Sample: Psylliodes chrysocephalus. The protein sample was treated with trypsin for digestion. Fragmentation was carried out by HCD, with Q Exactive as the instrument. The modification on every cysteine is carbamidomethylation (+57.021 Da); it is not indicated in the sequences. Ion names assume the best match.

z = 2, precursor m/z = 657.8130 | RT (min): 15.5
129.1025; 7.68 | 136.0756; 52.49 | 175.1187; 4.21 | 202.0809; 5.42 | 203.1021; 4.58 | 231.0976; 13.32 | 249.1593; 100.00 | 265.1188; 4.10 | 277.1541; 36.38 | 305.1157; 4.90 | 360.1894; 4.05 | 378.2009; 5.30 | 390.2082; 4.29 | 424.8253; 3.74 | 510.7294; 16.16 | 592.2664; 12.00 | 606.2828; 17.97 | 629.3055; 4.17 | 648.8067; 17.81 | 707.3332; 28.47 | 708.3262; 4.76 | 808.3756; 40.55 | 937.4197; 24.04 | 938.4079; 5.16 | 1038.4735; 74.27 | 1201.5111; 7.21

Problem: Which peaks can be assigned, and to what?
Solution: 175.1187: y1, 390.2082: y3, 606.2828: y5, 707.3332: y6, 808.3756: y7, 937.4197: y8, 1038.4735: y9, 277.1541: b2, 378.2009: b3, 510.7294: y9-H2O++, 592.2664: y10-H2O++, 360.1894: b3-H2O, 249.1593: a2, 648.8067: parent-H2O++, 203.1021: internal TT, 231.0976: internal TE, 265.1188: internal YT, 136.0756: Y immonium

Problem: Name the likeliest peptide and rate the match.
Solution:
1. IYTETTSENTR	99%

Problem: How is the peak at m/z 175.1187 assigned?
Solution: Assignment for m/z 175.1187: y1, i.e. the last residue (R), charge 1+.

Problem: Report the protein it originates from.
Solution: non-specific serine/threonine protein kinase (PSYICH_LOCUS4557, A0A9P0CR31), residues 6169 to 6179.